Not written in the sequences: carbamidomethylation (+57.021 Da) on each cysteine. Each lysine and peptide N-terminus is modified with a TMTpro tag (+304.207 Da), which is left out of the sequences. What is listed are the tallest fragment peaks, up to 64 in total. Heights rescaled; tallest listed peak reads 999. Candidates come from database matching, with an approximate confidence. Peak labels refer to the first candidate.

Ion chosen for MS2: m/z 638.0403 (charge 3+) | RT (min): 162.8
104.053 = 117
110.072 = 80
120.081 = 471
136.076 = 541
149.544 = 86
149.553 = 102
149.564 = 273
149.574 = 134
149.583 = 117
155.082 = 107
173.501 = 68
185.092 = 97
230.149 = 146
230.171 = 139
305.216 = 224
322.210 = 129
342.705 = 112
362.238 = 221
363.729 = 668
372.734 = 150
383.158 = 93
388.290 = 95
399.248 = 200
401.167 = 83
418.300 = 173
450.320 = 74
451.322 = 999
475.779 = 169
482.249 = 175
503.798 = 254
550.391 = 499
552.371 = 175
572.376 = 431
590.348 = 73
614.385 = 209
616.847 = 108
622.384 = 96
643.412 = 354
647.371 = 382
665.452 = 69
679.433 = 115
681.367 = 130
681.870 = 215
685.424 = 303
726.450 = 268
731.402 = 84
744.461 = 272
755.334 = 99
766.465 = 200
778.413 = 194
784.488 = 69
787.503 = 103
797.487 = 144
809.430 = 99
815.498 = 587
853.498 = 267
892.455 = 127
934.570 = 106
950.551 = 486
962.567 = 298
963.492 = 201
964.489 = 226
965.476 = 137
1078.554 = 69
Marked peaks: 120.081 (Imm-F), 185.092 (internal PS), 305.216 (cleaved tag), 362.238 (b1), 401.167 (internal PSSE), 451.322 (y1), 475.779 (y6^2), 550.391 (y2), 572.376 (b3), 643.412 (b4), 679.433 (y3), 726.450 (b5-18), 744.461 (b5), 766.465 (y4), 787.503 (a6), 797.487 (b6-18), 815.498 (b6), 853.498 (y5), 934.570 (a7), 950.551 (y6), 962.567 (b7)
Peptide: GPLATAFPSSEVK
Confidence in the match: 99%
Molecular formula: C75[13C]14H144N16[15N]4O25
Calculated mass: 1911.0963 Da
Precursor mass error: +1.5 ppm
Intensity explained: 47%
Cleavages seen: 11 of 12
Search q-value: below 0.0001
Protein match: Centromere/kinetochore protein zw10 homolog (Zw10, O54692)
Location: 746-758
Protein's organism: Mus musculus
Residues whose order the peaks leave open: P2-L3

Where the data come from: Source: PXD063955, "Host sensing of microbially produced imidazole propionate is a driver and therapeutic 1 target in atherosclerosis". Sample species: Mus musculus. The digestion used trypsin. The spectra come from Orbitrap Fusion, and fragmentation was by HCD.